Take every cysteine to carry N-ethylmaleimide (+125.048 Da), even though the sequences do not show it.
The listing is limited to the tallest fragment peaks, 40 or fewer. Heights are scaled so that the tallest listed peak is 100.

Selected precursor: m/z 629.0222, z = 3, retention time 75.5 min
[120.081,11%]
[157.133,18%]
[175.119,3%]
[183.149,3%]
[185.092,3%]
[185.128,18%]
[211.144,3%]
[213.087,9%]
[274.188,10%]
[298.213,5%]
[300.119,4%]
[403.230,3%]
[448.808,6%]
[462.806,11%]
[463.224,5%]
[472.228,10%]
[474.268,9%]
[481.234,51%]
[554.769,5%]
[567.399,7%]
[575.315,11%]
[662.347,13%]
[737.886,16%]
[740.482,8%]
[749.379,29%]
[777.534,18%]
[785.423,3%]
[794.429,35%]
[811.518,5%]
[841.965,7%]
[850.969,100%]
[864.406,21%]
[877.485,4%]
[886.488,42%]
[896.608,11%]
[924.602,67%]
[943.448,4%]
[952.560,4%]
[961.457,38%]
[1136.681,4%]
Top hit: LALLRPLFPDSSTAEVR - almost certain
Modified residues: none
Backbone bonds with an ion: 15 of 16
Fragment matches: 175.119 is y1; 274.188 is y2; 403.230 is y3; 474.268 is y4; 575.315 is y5; 662.347 is y6; 749.379 is y7; 864.406 is y8; 961.457 is y9; 481.234 is y9 2+; 554.769 is y10 2+; 737.886 is y13 2+; 794.429 is y14 2+; 850.969 is y15 2+; 886.488 is y16 2+; 185.128 is b2; 298.213 is b3; 567.399 is b5; 777.534 is b7; 924.602 is b8; 462.806 is b8 2+; 1136.681 is b10; 943.448 is y9-H2O; 472.228 is y9-H2O 2+; 785.423 is y14-H2O 2+; 841.965 is y15-H2O 2+; 877.485 is y16-H2O 2+; 157.133 is a2; 896.608 is a8; 183.149 is internal PL-CO; 185.092 is internal PD-CO; 211.144 is internal PL; 213.087 is internal PD; 300.119 is internal PDS; 120.081 is F immonium

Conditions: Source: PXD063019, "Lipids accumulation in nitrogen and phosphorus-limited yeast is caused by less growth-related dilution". The study covers Yarrowia lipolytica and Rhodotorula toruloides. Sample conditions: strain: IFO0880; material: cells; method: label-free data-dependent acquisition, Orbitrap Fusion Lumos. The protease used was trypsin. Precursors were fragmented using HCD.